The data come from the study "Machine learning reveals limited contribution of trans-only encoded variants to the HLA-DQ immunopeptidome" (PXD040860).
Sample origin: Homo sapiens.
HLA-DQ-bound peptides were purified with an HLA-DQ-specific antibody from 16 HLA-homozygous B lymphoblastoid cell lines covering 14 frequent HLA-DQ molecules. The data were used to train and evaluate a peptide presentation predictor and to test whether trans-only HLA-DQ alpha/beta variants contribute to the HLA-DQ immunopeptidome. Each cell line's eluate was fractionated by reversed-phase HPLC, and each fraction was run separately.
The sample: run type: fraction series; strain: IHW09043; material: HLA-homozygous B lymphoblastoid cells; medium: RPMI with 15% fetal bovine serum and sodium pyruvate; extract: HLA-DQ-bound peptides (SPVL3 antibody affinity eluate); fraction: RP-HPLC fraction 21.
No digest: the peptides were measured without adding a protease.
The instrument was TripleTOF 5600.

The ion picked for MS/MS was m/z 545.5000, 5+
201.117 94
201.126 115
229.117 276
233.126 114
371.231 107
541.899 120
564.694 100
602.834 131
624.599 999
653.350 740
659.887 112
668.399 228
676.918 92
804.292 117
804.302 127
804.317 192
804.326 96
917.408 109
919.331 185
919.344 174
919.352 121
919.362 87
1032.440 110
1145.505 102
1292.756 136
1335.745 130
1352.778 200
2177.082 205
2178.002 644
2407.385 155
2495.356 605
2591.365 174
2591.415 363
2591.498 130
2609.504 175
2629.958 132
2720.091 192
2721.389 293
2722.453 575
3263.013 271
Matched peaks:
201.126: a2
229.117: b2
541.899: prec-H2O^5
564.694: y14+++
668.399: y11-NH3++
676.918: y11++
917.408: b9
1032.440: b10
1145.505: b11
1352.778: y11
2495.356: y22
Interpretation: LDSGASRDDDLLLPYPRARARLPR
Probability correct: 60%
Other contenders: nothing close